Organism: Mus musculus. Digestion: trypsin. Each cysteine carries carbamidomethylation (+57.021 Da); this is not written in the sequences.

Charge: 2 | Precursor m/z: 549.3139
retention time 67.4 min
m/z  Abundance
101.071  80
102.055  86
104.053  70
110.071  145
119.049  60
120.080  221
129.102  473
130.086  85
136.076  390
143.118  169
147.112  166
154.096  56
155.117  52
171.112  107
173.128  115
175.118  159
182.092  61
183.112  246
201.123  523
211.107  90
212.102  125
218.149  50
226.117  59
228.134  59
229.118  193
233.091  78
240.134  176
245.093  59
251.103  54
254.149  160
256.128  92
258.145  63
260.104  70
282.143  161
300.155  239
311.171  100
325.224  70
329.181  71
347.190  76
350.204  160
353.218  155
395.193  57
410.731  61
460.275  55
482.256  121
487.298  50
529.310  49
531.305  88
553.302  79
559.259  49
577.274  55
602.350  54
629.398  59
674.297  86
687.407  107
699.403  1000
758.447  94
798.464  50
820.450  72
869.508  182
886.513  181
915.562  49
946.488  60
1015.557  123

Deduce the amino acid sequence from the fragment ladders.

The precursor has m/z 549.3139 and charge 2+, which gives a neutral mass of 1096.613 Da.

y ions, from the C-terminus, starting at water plus a proton (19.018):
y1 147.112: +128.094 = K
y2 218.149: +71.037 = A
y3 347.190: +129.041 = E
y4 460.275: +113.085 = L/I
y5 531.305: +71.030 = A
y6 602.350: +71.045 = A
y7 699.403: +97.053 = P
y8 798.464: +99.061 = V
y9 869.508: +71.044 = A
From the final y ion to the full peptide (MH+): 228.11 = a gap, perhaps D + L/I, or E + V, or M + P

b ladder, starting at 1.007 for a proton, read from the N-terminus:
b2 229.118: +228.111 = a gap, perhaps D + L/I, or E + V, or M + P
b3 300.155: +71.037 = A

These steps get as far as {228.111}AVPAALEAK, leaving the gaps open. L is written for L/I.

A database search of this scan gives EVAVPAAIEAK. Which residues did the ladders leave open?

- EV: calculated 228.111, observed 228.111
Whole peptide: calculated 1096.613 Da, measured 1096.613.

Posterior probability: 99%
Fragment annotation:
| m/z | ion |
|---|---|
| 102.06 | a1 |
| 129.10 | y1-H2O |
| 130.09 | y1-NH3 |
| 147.11 | y1 |
| 201.12 | a2 |
| 211.11 | b2-H2O |
| 218.15 | y2 |
| 229.12 | b2 |
| 240.13 | int(PAA) |
| 282.14 | b3-H2O |
| 300.16 | b3 |
| 329.18 | y3-H2O |
| 347.19 | y3 |
| 350.20 | y7(2+) |
| 353.22 | int(PAAI) |
| 460.28 | y4 |
| 482.26 | int(PAAIE) |
| 531.31 | y5 |
| 602.35 | y6 |
| 699.40 | y7 |
| 798.46 | y8 |
| 869.51 | y9 |